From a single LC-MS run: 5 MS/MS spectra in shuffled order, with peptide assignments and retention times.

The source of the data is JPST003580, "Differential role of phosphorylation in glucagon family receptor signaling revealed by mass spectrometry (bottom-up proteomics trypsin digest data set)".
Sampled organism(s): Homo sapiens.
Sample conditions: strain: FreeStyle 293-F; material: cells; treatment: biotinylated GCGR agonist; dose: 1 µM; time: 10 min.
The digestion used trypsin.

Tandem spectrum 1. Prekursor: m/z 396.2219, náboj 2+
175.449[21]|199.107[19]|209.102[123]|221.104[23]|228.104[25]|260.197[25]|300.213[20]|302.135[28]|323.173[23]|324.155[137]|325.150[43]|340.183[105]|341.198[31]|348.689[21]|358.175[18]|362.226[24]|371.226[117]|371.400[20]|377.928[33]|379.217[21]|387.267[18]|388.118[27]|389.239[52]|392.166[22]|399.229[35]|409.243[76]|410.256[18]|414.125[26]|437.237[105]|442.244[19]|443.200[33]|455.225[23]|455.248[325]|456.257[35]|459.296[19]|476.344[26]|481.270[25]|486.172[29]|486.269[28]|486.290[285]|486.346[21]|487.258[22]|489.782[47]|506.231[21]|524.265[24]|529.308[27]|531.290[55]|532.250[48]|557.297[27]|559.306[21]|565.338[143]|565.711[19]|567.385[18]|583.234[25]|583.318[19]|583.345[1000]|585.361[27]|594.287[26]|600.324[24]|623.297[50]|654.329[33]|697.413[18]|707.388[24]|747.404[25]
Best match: AHPPELK (secure, 99%)
Ion assignments: 260.20 y2 | 389.24 y3 | 486.29 y4 | 583.35 y5 | 209.10 b2 | 532.25 b5 | 323.17 b6(2+) | 371.23 y3-18 | 565.34 y5-18 | 324.16 int PPE | 340.18 int PEL | 437.24 int PPEL
tR = 16.5 min

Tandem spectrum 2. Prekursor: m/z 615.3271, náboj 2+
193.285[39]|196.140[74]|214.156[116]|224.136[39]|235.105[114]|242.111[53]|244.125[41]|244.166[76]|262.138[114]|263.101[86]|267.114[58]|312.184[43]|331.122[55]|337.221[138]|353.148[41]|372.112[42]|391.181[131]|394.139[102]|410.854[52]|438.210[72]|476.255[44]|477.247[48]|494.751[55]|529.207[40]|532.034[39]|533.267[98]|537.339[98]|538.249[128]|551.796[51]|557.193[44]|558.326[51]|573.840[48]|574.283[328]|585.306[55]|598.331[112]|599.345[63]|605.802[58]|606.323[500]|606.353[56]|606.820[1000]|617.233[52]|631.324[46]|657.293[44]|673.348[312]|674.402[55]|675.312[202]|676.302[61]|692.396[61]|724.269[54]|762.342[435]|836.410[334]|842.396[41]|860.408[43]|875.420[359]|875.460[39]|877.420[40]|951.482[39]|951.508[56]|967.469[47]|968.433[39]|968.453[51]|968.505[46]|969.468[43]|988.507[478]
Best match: QIILSHFEDK (secure, 99%)
Ion assignments: 262.14 y2 | 391.18 y3 | 538.25 y4 | 675.31 y5 | 762.34 y6 | 875.42 y7 | 438.21 y7(2+) | 988.51 y8 | 494.75 y8(2+) | 692.40 b6 | 968.51 b8 | 244.13 y2-18 | 657.29 y5-18 | 224.14 b2-18 | 337.22 b3-18 | 537.34 b5-18 | 674.40 b6-18 | 951.48 b8-17 | 476.26 b8-17(2+) | 533.27 b9-18(2+) | 214.16 a2 | 606.32 precursor-18(2+) | 606.82 precursor-17(2+)
tR = 39.7 min

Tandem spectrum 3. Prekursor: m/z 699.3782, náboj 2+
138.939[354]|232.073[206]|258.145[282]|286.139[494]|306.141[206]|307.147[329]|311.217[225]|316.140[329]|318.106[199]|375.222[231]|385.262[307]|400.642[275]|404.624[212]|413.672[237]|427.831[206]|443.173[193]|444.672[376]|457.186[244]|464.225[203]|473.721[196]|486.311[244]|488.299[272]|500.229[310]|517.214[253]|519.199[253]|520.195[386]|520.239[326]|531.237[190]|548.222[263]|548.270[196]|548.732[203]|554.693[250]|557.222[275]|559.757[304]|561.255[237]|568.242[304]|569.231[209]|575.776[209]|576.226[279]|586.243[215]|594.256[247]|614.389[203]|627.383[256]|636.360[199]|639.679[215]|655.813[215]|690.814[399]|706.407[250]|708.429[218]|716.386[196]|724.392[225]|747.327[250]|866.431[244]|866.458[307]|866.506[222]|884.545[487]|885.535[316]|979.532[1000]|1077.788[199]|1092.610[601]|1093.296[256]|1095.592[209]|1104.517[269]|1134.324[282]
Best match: TGFLIC[Carbamidomethyl]AFLVEK (secure, 99%)
Ion assignments: 375.22 y3 | 488.30 y4 | 706.41 y6 | 866.43 y7 | 979.53 y8 | 1092.61 y9 | 306.14 b3 | 258.15 y2-18
tR = 70.6 min

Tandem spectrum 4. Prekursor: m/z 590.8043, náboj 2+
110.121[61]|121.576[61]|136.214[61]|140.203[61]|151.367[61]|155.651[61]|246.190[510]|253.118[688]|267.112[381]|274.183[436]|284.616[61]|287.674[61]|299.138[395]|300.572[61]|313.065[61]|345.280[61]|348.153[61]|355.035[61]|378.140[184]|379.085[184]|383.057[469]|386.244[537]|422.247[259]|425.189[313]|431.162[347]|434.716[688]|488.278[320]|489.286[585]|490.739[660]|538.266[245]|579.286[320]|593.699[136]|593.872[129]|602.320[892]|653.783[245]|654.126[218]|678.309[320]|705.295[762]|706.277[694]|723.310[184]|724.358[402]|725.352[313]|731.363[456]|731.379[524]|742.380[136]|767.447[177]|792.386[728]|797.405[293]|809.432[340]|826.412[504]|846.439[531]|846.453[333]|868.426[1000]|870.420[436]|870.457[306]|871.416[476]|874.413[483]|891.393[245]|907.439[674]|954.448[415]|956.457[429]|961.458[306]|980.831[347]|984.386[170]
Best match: AIQHENVDVR (secure, 99%)
Ion assignments: 274.18 y2 | 488.28 y4 | 602.32 y5 | 731.36 y6 | 868.43 y7 | 434.72 y7(2+) | 579.29 b5 | 792.39 b7 | 907.44 b8
tR = 19.3 min

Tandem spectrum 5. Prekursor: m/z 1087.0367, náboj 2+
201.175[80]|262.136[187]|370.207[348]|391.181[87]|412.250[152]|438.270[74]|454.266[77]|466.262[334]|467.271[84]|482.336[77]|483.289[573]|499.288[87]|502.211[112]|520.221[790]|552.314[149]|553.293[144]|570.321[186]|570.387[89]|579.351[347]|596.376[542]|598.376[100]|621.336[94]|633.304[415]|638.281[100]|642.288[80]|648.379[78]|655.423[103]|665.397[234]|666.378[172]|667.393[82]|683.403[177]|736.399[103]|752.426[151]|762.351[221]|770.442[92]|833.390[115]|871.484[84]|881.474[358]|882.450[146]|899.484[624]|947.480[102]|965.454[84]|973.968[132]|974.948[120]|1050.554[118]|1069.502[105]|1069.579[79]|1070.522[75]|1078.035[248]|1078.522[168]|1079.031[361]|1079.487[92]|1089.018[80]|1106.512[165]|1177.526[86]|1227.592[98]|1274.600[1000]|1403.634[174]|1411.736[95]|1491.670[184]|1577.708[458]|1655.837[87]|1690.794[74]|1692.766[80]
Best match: IIANALSSEPAC[Carbamidomethyl]LAEIEEDK (secure, 99%)
Ion assignments: 262.14 y2 | 391.18 y3 | 520.22 y4 | 633.30 y5 | 762.35 y6 | 833.39 y7 | 1106.51 y9 | 1177.53 y10 | 1274.60 y11 | 1403.63 y12 | 1577.71 y14 | 1690.79 y15 | 973.97 y18(2+) | 412.25 b4 | 483.29 b5 | 596.38 b6 | 683.40 b7 | 770.44 b8 | 899.48 b9 | 1227.59 b12 | 1411.74 b14 | 502.21 y4-18 | 965.45 y18-17(2+) | 466.26 b5-17 | 579.35 b6-17 | 665.40 b7-18 | 666.38 b7-17 | 752.43 b8-18 | 881.47 b9-18 | 882.45 b9-17 | 1050.55 b11-17 | 871.48 a9 | 1078.04 precursor-18(2+) | 1078.52 precursor-17(2+) | 370.21 int IANA | 642.29 int PAC[Carbamidomethyl]LAE | 1079.03 precursor-17(2+) iso1
tR = 57.9 min